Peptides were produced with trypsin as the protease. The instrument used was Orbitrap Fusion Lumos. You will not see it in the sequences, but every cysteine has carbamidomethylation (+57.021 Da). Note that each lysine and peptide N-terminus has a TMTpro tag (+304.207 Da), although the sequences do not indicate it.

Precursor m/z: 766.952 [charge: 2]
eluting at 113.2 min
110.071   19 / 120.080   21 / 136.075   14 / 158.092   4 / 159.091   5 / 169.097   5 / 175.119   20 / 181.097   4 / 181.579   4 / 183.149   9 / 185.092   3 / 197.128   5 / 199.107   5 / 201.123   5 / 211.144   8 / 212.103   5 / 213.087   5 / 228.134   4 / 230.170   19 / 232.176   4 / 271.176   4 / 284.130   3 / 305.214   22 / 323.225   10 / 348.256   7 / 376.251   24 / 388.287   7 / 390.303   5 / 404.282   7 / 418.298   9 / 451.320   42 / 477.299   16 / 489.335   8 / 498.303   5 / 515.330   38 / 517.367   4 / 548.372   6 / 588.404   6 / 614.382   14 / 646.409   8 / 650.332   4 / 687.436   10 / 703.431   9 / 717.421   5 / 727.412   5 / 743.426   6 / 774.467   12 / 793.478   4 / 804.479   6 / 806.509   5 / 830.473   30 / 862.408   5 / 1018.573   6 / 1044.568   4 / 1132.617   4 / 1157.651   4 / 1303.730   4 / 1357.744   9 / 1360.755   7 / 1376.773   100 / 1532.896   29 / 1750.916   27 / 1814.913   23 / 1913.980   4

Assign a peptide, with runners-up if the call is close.
AIVDTVDNLLR [very high]

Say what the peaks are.
| m/z | ion |
|---|---|
| 158.09 | y1-NH3 |
| 175.12 | y1 |
| 271.18 | y2-NH3 |
| 305.21 | whole tag |
| 348.26 | a1 |
| 376.25 | b1 |
| 489.34 | b2 |
| 498.30 | y4-NH3 |
| 515.33 | y4 |
| 588.40 | b3 |
| 703.43 | b4 |
| 804.48 | b5 |
| 830.47 | y7 |
| 1018.57 | b7 |
| 1044.57 | y9 |
| 1132.62 | b8 |
| 1157.65 | y10 |
| 1532.90 | p |

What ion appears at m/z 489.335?
Assignment for m/z 489.335: b2, i.e. the first 2 residues (AI), charge 1+.

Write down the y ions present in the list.
y1, y4, y7, y9 and y10.